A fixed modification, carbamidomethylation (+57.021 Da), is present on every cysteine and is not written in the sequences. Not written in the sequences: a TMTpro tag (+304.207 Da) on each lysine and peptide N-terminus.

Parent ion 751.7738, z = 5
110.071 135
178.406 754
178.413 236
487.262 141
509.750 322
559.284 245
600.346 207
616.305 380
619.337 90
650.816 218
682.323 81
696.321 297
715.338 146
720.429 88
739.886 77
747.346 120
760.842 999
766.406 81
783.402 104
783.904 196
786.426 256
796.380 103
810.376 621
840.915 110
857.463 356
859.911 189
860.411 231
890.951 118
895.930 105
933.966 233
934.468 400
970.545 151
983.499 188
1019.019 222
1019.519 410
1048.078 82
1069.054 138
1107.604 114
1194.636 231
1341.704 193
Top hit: ANEFHDVNCEVVAVSVDSHFSHLAWINTPR 99%
Modified residues: only the fixed ones
Calculated mass: 3753.8283 Da
Error: +1.2 ppm
Bond coverage: 22 of 29
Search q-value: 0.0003
Species: Homo sapiens
Residues the ladder does not order: A1-E3, H5-D6, S15-V16, N27-R30
Annotation:
- 487.262: y4
- 600.346: y5
- 786.426: y6
- 857.463: y7
- 970.545: y8
- 1107.604: y9
- 1194.636: y10
- 1341.704: y11
- 739.886: y12(2+)
- 783.402: y13(2+)
- 840.915: y14(2+)
- 933.966: y16(2+)
- 983.499: y17(2+)
- 1019.019: y18(2+)
- 619.337: b3
- 766.406: b4
- 509.750: b6(2+)
- 559.284: b7(2+)
- 616.305: b8(2+)
- 696.321: b9(2+)
- 760.842: b10(2+)
- 810.376: b11(2+)
- 859.911: b12(2+)
- 110.071: imm. H
- 783.904: y13(2+) iso1
- 860.411: b12(2+) iso1
- 934.468: y16(2+) iso1
- 1019.519: y18(2+) iso1

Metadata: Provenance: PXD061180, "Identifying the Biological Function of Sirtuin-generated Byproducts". Taxonomy: Homo sapiens. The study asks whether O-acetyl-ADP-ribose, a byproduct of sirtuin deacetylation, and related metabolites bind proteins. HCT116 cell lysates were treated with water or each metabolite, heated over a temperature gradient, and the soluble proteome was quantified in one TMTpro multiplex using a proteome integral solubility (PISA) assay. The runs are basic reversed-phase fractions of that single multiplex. Conditions of this sample: strain: HCT116; material: cell lysate; extract: soluble fraction after 48-58 °C heat gradient; multiplexed treatments: water control, O-acetyl-ADP-ribose, ADP-ribose, nicotinamide, NAD, AMP (1 mM each). Protein digestion was performed with trypsin. For these measurements the instrument was Orbitrap Fusion Lumos and fragmentation was done by HCD.